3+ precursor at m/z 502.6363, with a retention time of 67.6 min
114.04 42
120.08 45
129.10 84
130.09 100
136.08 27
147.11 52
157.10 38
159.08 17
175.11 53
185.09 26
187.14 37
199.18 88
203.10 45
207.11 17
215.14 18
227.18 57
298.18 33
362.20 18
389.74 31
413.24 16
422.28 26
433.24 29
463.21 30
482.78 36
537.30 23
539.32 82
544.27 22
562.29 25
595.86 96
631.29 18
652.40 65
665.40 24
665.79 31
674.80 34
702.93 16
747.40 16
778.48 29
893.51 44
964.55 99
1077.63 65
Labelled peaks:
mz,ion
120.08,immonium F
129.10,y1-H2O
130.09,y1-NH3
147.11,y1
175.11,a2
185.09,b2-H2O
187.14,internal TI-CO
199.18,internal IL-CO
203.10,b2
215.14,internal TI
227.18,internal IL
298.18,b3-H2O
389.74,y6++
413.24,internal LLAD
422.28,y3
482.78,y8++
537.30,y4
539.32,y9++
595.86,y10++
652.40,y11++
665.40,y5
702.93,y12++
778.48,y6
893.51,y7
964.55,y8
1077.63,y9
Best hit: TTILLADLKDFKK (confidence 0.99)
PTMs: none; Elemental formula: C70H120N16O20; Monoisotopic mass: 1504.8865 Da; Mass error: +0.4 ppm; Bonds covered: 11 of 12; Protein match: Uncharacterized protein (KIW84_054967, A0A9D5AJ66); Location: 137-149; Observed mass: 1504.887 Da

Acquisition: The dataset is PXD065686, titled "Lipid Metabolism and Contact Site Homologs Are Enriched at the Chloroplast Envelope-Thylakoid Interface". Organism of origin: Lathyrus oleraceus. Conditions of this sample: material: chloroplast membrane fraction; extract: sucrose gradient membrane fraction, in-gel tryptic digest. The proteins had been digested by trypsin. Source instrument: Orbitrap Eclipse.